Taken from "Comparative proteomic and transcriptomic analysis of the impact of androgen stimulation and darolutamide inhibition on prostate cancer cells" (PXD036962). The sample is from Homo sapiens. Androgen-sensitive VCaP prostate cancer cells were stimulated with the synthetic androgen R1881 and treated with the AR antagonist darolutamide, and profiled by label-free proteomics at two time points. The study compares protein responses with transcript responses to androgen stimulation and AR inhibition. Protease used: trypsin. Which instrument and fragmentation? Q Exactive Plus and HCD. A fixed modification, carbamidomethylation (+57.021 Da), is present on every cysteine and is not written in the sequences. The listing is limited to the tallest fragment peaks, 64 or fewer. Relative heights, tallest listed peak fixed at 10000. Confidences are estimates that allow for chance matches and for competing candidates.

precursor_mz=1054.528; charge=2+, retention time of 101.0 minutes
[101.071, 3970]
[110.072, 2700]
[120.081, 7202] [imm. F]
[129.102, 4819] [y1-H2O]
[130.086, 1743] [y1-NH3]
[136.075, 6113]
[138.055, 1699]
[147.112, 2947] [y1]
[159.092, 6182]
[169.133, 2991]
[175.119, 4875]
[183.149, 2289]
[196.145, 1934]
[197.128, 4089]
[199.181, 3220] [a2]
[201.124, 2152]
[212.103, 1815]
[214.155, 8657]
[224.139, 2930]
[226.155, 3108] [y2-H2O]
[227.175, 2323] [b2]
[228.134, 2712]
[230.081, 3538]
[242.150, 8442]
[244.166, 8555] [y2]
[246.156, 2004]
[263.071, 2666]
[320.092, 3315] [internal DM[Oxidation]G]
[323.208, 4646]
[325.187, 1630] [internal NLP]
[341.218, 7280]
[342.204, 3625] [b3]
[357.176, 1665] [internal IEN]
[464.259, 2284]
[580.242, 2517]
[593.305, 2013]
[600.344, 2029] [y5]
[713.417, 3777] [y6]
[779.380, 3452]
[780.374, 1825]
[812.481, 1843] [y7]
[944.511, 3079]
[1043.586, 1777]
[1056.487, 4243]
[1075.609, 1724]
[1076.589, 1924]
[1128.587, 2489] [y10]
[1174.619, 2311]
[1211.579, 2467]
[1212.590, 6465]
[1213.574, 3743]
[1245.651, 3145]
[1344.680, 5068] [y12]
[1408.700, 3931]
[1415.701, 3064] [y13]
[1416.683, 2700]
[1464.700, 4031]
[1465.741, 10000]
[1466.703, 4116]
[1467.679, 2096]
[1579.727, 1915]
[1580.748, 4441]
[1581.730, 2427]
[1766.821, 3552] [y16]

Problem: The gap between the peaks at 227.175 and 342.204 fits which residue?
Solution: A gap of 115.029 fits aspartate (D), residue mass 115.027.

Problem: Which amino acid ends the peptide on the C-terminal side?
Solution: Lysine, i.e. K.

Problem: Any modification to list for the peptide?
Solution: Yep: oxidation on M4.

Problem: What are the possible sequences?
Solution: ILDM[Oxidation]GFADTMNAVIENLPK
Posterior probability: 0.90
Lower-ranked matches: ILDMGFADTM[Oxidation]NAVIENLPK, probability 0.05
The site of the modification is ambiguous.

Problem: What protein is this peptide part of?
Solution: Probable ATP-dependent RNA helicase DDX10 (DDX10, Q13206), residues 227 to 245.

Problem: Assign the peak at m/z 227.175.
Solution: m/z 227.175 is identified as b2, representing the first 2 residues (IL), charge 1+.

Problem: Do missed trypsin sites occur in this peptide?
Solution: Zero.